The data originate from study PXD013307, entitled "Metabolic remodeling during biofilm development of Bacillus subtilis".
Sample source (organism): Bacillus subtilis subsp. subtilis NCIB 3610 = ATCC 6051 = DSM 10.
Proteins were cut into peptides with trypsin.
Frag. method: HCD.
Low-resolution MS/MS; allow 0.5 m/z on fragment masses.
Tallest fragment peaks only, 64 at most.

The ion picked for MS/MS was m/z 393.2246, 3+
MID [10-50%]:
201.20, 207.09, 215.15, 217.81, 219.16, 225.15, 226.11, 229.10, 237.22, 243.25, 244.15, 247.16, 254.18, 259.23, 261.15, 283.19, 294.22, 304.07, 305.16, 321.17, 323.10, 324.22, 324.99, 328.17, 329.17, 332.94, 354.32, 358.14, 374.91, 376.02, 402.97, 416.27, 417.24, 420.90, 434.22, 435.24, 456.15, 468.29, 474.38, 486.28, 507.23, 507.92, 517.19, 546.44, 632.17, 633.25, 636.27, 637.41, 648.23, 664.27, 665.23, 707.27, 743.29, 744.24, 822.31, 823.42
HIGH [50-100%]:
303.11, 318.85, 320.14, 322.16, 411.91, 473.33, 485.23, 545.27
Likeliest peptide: ELLDAYGLKR (0.99)
Calculated mass: 1176.6503 Da; Precursor error: +1.4 ppm; Share of listed intensity explained: 36%; Bonds covered: 7 of 9; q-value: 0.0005; Protein: Endoribonuclease YbeY (ybeY, P46347); Taxon: Bacillus subtilis
Annotation: 303.11 [y2+ +KR]; 416.27 [y3+ +L]; 473.33 [y4+ +G]; 237.22 [y4++]; 636.27 [y5+ +Y]; 318.85 [y5++]; 707.27 [y6+ +A]; 354.32 [y6++]; 822.31 [y7+ +D]; 411.91 [y7++]; 468.29 [y8++ +L]; 456.15 [y4-NH3+]; 328.17 [a3+]; 474.38 [y4+ M+1]; 637.41 [y5+ M+1]; 823.42 [y7+ M+1]